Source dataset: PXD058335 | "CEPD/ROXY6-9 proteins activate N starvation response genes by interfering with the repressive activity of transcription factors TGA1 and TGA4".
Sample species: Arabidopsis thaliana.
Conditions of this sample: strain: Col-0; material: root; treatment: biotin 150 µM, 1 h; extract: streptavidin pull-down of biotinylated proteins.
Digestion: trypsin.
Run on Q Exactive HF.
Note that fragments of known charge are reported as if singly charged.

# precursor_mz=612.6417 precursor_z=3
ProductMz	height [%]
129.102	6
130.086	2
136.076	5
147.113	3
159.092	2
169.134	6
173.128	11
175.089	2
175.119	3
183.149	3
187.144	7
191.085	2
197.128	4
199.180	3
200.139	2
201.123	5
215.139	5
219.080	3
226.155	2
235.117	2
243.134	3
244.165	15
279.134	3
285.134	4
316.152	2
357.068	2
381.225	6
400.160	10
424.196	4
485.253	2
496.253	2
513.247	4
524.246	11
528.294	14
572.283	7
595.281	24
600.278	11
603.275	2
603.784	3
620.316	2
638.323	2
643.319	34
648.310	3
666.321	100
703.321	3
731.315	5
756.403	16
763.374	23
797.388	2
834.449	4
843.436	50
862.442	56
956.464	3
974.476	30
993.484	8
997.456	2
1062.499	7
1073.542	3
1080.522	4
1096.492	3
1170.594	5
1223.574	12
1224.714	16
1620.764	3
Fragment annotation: 666.321 -> b7, 862.442 -> b9, 843.436 -> y7, 643.319 -> y5, 974.476 -> y8, 595.281 -> b6, 763.374 -> b8, 756.403 -> y6, 244.165 -> y2, 528.294 -> y4, 524.246 -> b5, 173.128 -> IS-CO internal, 400.160 -> DFH internal, 993.484 -> b10, 1062.499 -> b11-H2O, 381.225 -> y3, 129.102 -> y1-H2O, 169.134 -> PV-CO internal, 215.139 -> a2, 1170.594 -> y10, 201.123 -> IS internal, 285.134 -> FH internal, 513.247 -> IDFH internal, 197.128 -> PV internal, 834.449 -> a9, 1080.522 -> b11, 219.080 -> MS internal, 1073.542 -> y9, 147.113 -> y1, 956.464 -> y8-H2O, 243.134 -> b2, 648.310 -> b7-H2O, 496.253 -> a5, 191.085 -> MS-CO internal, 226.155 -> y2-H2O, 130.086 -> y1-NH3, 316.152 -> SID internal, 797.388 -> y15^2, 638.323 -> a7, 235.117 -> HP internal
Ranked matches:
- (+27.99)-TISGHAAPVMSIDFHPK (confidence 75%)
- TIS(+27.99)GHAAPVMSIDFHPK (confidence 10%)
Localization is not certain.
Precursor neutral mass: 1834.903 Da